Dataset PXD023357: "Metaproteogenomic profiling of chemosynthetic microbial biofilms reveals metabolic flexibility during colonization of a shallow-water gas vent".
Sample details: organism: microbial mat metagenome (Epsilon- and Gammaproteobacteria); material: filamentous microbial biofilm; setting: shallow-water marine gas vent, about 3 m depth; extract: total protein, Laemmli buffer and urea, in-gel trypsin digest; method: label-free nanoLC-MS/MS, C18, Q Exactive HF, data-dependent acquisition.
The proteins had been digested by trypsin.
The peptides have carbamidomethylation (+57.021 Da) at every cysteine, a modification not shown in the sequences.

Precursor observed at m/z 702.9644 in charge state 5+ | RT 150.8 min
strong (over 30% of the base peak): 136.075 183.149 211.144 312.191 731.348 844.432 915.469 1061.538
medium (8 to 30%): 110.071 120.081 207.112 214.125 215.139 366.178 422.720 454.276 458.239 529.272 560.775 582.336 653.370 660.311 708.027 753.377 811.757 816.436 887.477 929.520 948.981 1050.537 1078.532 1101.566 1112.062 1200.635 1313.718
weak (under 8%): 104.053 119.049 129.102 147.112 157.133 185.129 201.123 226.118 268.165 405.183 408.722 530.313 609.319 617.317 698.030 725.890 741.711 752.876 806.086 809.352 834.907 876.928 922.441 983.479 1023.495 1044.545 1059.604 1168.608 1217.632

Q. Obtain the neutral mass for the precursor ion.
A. 3509.786 Da, obtained as 5 × (m/z − 1.00728).

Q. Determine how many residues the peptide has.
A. Its length is 32 residues.

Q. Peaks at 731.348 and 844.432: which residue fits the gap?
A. Spacing 113.084 -> leucine or isoleucine (L/I), residue mass 113.084.

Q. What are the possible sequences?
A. RASVDMAIAYPITPQSEVMHLVGDIYAQGHIK - 0.99

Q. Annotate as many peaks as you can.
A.
104.05,Imm-M
110.07,Imm-H
129.10,y1-H2O
136.08,Imm-Y
147.11,y1
157.13,internal AI-CO
183.15,internal PI-CO
185.13,internal AI
211.14,internal PI
215.14,internal IT
226.12,internal PQ
312.19,internal PIT
366.18,b7 2+
408.72,y7 2+
422.72,b8 2+
454.28,y4
458.24,b9 2+
529.27,b5
582.34,y5
653.37,y6
660.31,b6
708.03,y19 3+
725.89,y13 2+
731.35,b7
741.71,y20 3+
811.76,y22 3+
816.44,y7
844.43,b8
887.48,a9
915.47,b9
929.52,y8
948.98,y17 2+
1044.55,y9
1050.54,a10
1061.54,y19 2+
1078.53,b10
1101.57,y10
1112.06,y20 2+
1168.61,y21 2+
1200.64,y11
1313.72,y12

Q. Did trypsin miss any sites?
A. 1 skipped, after R1.